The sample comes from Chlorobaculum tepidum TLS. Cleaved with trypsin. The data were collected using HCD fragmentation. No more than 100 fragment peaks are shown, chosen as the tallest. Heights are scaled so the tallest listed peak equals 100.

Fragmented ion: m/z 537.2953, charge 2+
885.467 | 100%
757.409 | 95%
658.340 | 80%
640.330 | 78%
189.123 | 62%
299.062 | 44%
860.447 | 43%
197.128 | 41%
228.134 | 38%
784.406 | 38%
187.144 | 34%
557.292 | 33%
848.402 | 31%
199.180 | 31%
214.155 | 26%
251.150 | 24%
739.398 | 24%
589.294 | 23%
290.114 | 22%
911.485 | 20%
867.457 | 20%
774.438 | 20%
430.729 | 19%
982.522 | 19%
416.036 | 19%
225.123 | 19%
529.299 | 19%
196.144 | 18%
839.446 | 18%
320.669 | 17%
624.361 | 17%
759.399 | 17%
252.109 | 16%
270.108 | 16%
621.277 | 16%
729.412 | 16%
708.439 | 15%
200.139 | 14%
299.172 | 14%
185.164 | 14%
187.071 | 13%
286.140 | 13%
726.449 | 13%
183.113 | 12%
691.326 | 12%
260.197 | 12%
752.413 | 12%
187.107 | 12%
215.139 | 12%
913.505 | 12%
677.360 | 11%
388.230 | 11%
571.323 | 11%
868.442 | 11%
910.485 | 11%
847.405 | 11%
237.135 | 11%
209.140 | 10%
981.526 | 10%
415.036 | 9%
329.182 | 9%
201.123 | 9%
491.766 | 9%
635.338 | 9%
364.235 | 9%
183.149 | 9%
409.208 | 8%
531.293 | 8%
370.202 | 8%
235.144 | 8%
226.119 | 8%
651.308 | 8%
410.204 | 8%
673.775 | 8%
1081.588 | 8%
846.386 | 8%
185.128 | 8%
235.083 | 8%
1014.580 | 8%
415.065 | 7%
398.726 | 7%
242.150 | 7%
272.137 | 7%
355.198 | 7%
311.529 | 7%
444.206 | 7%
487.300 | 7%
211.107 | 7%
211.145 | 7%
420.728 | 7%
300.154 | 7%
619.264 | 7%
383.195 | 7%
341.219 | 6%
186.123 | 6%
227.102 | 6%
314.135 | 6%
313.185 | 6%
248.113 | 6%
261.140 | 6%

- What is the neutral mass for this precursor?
  A neutral mass of 1072.576 Da follows from (m/z − 1.00728) × 2.

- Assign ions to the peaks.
  m/z 189.123: y2 +LG
m/z 186.123: b2 +KG
m/z 444.206: b4 +EE
m/z 557.292: b5 +L
m/z 658.340: b6 +T
m/z 757.409: b7 +V
m/z 885.467: b8 +Q
m/z 299.172: y3-H2O
m/z 300.154: y3-NH3
m/z 640.330: b6-H2O
m/z 320.669: b6-H2O²⁺
m/z 739.398: b7-H2O
m/z 370.202: b7-H2O²⁺
m/z 867.457: b8-H2O
m/z 868.442: b8-NH3
m/z 981.526: b9-NH3
m/z 529.299: a5
m/z 729.412: a7
m/z 329.182: int. TVQ
m/z 341.219: int. VQL

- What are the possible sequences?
  - KGEELTVQLG (99%)
Likely interfering peptide: QIADVVAASGAHVVNR [z=3] - b2 242.150, b3 313.185, y3 388.230, y4 487.300, y5 624.361, y7 752.413, y8 839.446, y9 910.485